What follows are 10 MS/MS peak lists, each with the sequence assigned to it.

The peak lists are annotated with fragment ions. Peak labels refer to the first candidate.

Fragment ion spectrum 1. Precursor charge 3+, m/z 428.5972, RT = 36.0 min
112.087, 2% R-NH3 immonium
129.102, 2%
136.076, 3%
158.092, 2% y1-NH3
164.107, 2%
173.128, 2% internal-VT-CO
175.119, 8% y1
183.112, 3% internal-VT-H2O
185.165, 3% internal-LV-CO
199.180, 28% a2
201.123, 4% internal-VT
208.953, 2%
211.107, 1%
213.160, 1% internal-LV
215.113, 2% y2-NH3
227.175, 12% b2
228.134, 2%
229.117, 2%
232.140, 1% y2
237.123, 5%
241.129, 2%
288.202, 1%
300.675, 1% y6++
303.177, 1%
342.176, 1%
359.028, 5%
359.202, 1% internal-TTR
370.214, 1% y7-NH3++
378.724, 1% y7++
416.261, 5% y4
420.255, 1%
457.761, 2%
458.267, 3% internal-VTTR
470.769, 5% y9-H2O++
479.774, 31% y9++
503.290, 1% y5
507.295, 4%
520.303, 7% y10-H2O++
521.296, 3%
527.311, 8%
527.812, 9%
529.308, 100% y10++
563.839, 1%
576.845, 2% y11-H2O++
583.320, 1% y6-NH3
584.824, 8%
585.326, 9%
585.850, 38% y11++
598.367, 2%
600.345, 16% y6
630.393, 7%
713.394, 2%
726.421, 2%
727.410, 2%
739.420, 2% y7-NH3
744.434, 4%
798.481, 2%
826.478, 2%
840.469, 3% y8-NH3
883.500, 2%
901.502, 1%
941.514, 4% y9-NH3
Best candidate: ILVTTRPSAIGR
Estimated confidence: 99%
Close rivals: none

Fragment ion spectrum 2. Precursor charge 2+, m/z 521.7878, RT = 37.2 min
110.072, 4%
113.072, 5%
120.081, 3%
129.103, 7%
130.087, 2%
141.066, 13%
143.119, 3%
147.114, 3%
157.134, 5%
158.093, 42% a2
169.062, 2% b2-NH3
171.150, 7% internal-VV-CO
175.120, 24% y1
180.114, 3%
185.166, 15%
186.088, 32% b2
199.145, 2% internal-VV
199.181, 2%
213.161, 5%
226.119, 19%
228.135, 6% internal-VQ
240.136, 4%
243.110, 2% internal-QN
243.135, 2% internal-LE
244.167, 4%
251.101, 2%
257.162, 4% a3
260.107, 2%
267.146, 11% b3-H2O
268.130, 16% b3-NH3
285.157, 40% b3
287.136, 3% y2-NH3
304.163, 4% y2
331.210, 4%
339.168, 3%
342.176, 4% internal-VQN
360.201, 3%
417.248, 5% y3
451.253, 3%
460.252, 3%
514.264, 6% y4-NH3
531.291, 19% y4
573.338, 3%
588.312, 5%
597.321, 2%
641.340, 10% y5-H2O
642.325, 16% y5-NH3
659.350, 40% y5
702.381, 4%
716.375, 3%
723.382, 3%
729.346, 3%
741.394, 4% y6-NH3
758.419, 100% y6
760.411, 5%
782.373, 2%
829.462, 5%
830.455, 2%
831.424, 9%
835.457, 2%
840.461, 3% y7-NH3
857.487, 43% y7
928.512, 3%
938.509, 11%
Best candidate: NAVVQNLER
Estimated confidence: 99%
Close rivals: none

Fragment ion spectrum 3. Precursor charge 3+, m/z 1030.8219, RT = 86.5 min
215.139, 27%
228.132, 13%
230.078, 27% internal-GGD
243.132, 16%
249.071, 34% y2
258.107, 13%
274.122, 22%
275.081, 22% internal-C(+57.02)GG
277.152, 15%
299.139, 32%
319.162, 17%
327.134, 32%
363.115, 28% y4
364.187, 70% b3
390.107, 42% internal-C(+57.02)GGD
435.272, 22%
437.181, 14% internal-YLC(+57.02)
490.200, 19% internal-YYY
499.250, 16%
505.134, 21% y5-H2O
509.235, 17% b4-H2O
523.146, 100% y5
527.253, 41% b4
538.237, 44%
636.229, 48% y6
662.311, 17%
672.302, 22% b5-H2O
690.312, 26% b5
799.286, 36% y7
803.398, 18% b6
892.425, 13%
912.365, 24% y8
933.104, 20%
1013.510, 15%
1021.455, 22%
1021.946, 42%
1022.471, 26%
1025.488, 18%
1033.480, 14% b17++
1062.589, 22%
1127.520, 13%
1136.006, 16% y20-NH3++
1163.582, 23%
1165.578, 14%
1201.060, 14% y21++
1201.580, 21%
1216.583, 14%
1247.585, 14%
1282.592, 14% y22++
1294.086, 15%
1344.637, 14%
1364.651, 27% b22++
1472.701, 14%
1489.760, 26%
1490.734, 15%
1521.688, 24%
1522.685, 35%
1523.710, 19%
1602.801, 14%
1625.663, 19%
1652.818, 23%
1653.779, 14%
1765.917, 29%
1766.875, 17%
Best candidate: SLYYYIQQDTKGDYQKALLYLC(+57.02)GGDD
Estimated confidence: 90%
Close rivals: none

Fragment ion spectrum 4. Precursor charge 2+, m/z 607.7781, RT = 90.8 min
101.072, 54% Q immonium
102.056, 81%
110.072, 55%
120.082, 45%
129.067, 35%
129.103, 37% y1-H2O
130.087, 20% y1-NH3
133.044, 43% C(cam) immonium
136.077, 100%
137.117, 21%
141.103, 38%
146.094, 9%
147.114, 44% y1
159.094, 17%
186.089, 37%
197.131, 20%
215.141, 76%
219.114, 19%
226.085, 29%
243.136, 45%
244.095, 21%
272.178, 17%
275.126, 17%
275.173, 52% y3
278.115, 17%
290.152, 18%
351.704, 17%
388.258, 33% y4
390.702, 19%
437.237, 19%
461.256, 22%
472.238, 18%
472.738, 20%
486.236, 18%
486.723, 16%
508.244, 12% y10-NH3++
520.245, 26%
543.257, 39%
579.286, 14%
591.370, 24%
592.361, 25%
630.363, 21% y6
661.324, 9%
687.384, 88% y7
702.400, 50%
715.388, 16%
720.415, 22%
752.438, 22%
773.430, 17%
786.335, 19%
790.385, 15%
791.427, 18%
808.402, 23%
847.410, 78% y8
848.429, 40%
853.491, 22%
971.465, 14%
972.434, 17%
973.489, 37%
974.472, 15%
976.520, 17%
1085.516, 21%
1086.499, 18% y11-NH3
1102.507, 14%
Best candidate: (-17.03)-QAGQC(+57.02)GNQIGAK
Estimated confidence: 90%
Close rivals: none

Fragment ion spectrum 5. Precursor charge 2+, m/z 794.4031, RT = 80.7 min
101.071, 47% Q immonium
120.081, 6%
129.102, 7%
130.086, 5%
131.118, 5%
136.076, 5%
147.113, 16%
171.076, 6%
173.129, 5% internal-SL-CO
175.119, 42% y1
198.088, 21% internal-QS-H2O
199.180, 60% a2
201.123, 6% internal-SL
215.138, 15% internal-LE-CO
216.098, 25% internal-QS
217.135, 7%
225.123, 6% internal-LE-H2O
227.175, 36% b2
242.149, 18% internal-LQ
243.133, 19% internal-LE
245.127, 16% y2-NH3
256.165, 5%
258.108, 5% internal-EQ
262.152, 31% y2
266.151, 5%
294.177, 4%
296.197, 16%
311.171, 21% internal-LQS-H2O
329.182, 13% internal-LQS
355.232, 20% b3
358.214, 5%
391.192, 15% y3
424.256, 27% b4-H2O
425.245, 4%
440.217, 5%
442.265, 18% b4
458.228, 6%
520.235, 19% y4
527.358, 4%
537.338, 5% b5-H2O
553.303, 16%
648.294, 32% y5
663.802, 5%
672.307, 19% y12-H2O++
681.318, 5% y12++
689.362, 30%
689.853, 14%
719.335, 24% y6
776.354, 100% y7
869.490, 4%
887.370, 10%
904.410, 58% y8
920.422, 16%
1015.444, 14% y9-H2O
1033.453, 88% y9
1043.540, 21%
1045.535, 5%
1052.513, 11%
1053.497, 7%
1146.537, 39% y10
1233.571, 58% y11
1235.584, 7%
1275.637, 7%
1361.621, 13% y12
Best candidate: LLQSLEQGAQEESR
Estimated confidence: 99%
Close rivals: none

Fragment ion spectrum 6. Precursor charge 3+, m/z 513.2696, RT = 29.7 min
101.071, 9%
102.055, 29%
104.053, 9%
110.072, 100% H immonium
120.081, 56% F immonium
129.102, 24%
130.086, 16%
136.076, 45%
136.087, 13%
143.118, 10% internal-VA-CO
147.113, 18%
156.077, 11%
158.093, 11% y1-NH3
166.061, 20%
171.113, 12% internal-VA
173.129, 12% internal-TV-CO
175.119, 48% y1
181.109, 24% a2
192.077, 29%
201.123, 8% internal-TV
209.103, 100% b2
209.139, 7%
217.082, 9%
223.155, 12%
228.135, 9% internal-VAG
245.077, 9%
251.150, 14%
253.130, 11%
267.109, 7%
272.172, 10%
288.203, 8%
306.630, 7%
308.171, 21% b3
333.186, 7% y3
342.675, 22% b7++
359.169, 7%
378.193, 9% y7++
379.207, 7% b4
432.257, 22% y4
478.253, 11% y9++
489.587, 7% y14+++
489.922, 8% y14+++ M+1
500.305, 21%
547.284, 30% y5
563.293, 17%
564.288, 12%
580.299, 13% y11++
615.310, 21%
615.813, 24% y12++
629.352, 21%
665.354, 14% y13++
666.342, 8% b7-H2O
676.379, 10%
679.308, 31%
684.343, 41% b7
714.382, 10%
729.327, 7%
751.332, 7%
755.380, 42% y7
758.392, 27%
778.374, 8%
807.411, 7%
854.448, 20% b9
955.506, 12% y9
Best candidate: AHVAGFTVAHDVSAR
Estimated confidence: 99%
Close rivals: none

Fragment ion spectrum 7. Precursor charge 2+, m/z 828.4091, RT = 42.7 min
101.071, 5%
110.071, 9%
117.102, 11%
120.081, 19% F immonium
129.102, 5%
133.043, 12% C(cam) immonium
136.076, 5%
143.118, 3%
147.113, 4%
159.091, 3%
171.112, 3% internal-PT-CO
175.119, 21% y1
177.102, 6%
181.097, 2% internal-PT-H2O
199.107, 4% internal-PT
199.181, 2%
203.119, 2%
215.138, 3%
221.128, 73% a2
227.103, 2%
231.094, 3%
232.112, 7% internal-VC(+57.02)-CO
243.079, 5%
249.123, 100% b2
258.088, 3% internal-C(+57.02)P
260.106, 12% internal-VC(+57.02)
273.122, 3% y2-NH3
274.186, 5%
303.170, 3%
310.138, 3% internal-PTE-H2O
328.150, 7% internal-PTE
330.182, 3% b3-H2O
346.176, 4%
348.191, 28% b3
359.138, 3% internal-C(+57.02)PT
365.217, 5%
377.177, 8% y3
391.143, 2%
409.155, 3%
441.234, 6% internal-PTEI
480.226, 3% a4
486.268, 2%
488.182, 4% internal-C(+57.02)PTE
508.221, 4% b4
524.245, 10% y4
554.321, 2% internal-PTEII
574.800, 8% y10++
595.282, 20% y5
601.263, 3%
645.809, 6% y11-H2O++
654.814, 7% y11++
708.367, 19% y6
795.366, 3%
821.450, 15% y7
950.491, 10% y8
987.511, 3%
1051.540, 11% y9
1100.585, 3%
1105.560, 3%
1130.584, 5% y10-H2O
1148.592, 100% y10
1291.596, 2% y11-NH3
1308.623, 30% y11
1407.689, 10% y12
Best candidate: TFVC(+57.02)PTEIIAFSN(+0.98)R
Estimated confidence: 99%
Close rivals: none

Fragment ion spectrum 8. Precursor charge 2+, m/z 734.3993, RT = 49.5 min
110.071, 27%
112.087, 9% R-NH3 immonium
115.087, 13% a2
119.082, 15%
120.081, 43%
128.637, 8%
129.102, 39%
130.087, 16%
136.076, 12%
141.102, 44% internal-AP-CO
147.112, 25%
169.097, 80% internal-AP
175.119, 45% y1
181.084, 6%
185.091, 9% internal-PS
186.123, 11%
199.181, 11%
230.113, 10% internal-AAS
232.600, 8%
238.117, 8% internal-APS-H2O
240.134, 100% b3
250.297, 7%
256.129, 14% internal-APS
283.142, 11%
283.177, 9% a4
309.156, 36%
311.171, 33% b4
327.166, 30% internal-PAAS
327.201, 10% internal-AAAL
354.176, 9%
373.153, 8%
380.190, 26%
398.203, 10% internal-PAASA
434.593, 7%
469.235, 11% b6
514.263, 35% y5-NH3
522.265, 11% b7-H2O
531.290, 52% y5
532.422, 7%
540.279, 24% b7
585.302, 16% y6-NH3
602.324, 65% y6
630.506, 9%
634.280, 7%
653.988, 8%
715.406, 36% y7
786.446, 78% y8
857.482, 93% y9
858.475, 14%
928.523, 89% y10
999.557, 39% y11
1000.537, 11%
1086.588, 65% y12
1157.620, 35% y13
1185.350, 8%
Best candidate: AAPAASAAAALAPSATR
Estimated confidence: 98%
Close rivals: none

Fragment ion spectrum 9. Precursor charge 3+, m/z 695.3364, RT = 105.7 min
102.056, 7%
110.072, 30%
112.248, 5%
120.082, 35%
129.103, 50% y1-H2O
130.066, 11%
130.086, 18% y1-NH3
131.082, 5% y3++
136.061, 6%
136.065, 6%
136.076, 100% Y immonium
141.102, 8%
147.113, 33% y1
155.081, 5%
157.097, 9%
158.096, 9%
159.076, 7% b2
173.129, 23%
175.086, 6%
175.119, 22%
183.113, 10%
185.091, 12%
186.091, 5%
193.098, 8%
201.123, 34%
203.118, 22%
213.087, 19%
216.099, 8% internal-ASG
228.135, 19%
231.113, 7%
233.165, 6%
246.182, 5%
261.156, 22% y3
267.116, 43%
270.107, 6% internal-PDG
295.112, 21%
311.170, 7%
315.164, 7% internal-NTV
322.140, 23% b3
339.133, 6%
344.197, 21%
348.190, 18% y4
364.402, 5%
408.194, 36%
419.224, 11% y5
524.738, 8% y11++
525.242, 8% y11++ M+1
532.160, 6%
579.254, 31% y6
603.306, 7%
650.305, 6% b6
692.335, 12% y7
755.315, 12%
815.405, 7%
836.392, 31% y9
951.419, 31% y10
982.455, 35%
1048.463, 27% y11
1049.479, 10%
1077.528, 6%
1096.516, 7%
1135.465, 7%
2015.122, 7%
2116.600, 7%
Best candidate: TGYLNTVTVSPDGSLC(+57.02)ASGGK
Estimated confidence: 99%
Close rivals: none

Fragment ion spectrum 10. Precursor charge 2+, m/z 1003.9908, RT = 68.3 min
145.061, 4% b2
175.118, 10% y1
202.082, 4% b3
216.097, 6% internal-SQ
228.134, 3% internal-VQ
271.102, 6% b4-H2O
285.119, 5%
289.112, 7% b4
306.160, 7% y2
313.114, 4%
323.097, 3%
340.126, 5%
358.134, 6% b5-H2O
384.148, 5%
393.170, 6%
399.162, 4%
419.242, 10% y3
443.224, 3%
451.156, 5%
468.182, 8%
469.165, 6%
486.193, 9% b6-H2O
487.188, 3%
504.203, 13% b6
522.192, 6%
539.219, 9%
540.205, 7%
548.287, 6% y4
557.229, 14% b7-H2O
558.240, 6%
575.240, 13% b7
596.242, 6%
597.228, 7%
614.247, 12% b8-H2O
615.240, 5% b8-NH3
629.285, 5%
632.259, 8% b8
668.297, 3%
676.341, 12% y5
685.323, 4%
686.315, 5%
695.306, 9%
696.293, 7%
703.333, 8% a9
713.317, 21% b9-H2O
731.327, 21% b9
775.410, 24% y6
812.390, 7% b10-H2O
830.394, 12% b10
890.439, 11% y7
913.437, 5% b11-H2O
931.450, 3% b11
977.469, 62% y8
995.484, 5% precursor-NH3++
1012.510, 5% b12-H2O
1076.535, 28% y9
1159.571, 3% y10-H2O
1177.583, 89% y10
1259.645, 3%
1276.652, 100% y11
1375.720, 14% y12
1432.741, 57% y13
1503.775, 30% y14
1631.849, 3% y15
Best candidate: SGGSSQAGVVTVSDVQELMR
Estimated confidence: 99%
Close rivals: none

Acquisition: The sample derives from Homo sapiens. Fragmentation was done with HCD.